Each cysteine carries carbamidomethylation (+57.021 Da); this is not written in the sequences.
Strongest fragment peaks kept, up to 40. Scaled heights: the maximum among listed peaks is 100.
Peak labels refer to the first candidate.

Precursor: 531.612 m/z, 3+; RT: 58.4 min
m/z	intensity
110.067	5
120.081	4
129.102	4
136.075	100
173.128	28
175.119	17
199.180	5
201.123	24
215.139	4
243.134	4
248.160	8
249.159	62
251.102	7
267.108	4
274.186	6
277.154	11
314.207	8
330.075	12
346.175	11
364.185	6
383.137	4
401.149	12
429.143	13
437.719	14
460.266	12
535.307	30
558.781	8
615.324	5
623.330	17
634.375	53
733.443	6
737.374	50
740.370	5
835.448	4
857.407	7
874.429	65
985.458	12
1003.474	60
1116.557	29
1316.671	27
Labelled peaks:
* 136.075 = Y immonium
* 874.429 = y6
* 249.159 = a2
* 1003.474 = y7
* 737.374 = y5
* 1116.557 = y8
* 173.128 = internal SL-CO
* 1316.671 = y10
* 201.123 = internal SL
* 175.119 = y1
* 623.330 = y4
* 437.719 = y6(2+)
* 460.266 = y3
* 985.458 = y7-H2O
* 346.175 = b3-H2O
* 277.154 = b2
* 314.207 = internal SLL
* 558.781 = y8(2+)
* 857.407 = y6-NH3
* 251.102 = internal YS
* 274.186 = y2
* 364.185 = b3
* 615.324 = y9(2+)
* 740.370 = y11(2+)
* 243.134 = internal LE
* 215.139 = internal LE-CO
* 267.108 = internal EH
Rank 1: LYSLLEHNYWVR (high, 99%)
PTMs: none
Formula: C76H109N19O19
Calculated mass: 1591.8147 Da
Share of listed intensity explained: 79%
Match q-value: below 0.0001
Source protein: glycine--tRNA ligase (SMACR_08842, A0A8S8ZGD1)
Taxon: Sordaria macrospora
Observed mass: 1591.814 Da
Termini: one end was not made by the enzyme
Stretches of unproven order: none

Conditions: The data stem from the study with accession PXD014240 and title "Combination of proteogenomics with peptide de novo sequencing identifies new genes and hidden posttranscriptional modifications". The sample was taken from Sordaria macrospora. Sample details: strain: R19027 (wild type); genotype: wild type; genome: PRJNA391581; material: mycelium; time: 7 days; medium: BMM liquid medium; method: trypsin digestion, pH 8. Protease used: trypsin.